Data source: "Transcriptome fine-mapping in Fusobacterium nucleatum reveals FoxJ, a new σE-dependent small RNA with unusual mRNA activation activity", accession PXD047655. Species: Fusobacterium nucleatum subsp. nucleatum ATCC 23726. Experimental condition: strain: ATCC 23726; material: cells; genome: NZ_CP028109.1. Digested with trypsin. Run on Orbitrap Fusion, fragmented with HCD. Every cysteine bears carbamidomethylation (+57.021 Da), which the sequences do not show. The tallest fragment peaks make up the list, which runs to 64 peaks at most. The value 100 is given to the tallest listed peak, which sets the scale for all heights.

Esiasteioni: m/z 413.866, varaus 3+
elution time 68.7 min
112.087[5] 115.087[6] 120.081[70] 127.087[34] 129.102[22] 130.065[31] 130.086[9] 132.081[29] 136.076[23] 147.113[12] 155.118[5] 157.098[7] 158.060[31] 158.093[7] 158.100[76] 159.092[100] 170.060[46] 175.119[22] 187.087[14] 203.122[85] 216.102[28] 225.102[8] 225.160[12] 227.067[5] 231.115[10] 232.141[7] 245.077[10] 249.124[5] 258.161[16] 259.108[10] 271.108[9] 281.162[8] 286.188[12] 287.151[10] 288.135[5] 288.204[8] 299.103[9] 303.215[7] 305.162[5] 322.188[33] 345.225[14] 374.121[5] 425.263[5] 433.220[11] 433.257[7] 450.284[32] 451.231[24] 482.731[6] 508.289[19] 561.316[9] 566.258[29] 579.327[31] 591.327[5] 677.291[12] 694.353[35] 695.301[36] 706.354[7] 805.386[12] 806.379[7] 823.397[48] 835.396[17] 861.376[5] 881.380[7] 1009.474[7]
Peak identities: 147.113 [y1], 303.215 [y2], 450.284 [y3], 579.327 [y4], 694.353 [y5], 823.397 [y6], 1009.474 [y7], 231.115 [b2], 129.102 [y1-H2O], 130.086 [y1-NH3], 286.188 [y2-NH3], 433.257 [y3-NH3], 561.316 [y4-H2O], 281.162 [y4-H2O 2+], 805.386 [y6-H2O], 203.122 [a2], 227.067 [internal-ED-H2O], 245.077 [internal-ED], 374.121 [internal-EDE], 433.220 [internal-EFR], 112.087 [Imm-R-NH3], 120.081 [Imm-F], 159.092 [Imm-W]
Proposed sequence: MVWEDEFRK (confidence 0.99)
PTMs: none
Molecular formula: C56H82N14O16S
Calculated mass: 1238.5754 Da
Backbone bonds with an ion: 7 of 8
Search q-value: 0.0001
Protein match: Exodeoxyribonuclease III (xth, D5RE30)
Protein positions: 120-128
Species: Fusobacterium nucleatum
Precursor neutral mass: 1238.576 Da
Residues whose order the peaks leave open: M1-V2